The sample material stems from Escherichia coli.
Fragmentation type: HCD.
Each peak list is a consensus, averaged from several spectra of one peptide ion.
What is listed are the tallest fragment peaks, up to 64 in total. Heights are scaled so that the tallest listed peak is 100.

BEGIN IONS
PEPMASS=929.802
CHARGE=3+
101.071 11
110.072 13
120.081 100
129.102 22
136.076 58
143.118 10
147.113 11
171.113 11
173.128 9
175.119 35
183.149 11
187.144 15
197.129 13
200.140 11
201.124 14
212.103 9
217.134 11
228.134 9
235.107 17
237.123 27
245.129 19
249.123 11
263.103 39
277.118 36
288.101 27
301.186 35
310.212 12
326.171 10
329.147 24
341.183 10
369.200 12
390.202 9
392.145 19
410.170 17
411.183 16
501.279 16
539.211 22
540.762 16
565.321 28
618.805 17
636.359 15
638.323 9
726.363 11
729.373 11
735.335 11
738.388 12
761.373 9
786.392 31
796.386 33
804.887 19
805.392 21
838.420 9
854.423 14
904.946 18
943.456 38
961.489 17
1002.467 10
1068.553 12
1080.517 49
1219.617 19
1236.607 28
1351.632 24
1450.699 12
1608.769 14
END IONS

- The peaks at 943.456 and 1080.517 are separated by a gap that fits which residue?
  Spacing 137.061 -> histidine (H), residue mass 137.059.

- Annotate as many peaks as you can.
    175.12 y1
  369.20 y3
  565.32 y5
  636.36 y6
  796.39 y7
  943.46 y8
  1080.52 y9
  540.76 y9²⁺
  1236.61 y11
  618.81 y11²⁺
  1351.63 y12
  1450.70 y13
  761.37 y14²⁺
  804.89 y15²⁺
  854.42 y16²⁺
  904.95 y17²⁺
  961.49 y18²⁺
  1068.55 y20²⁺
  263.10 b2
  410.17 b3
  539.21 b4
  735.34 b6-H2O
  235.11 a2
  143.12 int(AV-CO)
  171.11 int(AV)
  173.13 int(TV-CO)
  197.13 int(PV)
  201.12 int(TV)
  249.12 int(FE-CO)
  277.12 int(FE)
  390.20 int(FEI)
  392.15 int(DFE)
  110.07 immonium H
  120.08 immonium F
  805.39 y15²⁺ isotope

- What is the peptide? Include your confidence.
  {"FDFEITLLTVSAVDGVHFC[Carbamidomethyl]APVGHR": "99%"}

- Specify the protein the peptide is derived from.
  Formate-dependent phosphoribosylglycinamide formyltransferase (purT, P33221), residues 200 to 224.

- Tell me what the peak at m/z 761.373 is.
  Identity of m/z 761.373: y14²⁺ - the last 14 residues (AVDGVHFCAPVGHR), charge 2+.

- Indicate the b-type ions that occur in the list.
  b2, b3 and b4.